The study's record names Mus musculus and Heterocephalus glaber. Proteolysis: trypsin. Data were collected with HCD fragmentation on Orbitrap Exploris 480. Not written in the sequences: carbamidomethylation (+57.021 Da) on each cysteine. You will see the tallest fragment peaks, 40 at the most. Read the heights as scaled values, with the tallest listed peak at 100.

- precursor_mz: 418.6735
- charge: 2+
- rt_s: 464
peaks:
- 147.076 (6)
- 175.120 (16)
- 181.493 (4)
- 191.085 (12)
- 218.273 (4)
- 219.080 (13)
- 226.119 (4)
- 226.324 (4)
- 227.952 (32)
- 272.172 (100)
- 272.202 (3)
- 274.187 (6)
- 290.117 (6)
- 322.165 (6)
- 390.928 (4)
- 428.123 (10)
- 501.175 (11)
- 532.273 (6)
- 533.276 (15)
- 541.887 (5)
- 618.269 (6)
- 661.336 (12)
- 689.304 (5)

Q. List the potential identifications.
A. M[Oxidation]AACDPR
Probability: 99%

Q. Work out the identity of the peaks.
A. 175.12 -> y1; 272.17 -> y2; 618.27 -> y5; 689.30 -> y6; 219.08 -> b2; 290.12 -> b3; 226.12 -> b3-64; 501.18 -> b5-64; 191.09 -> a2

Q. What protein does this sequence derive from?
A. Tubulin beta-3 chain (Tubb3, Q9ERD7, Mus musculus), residues 300 to 306 (shared; other genes: 16).

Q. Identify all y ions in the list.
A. y1, y2, y5 and y6.

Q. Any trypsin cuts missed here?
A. Count: 0.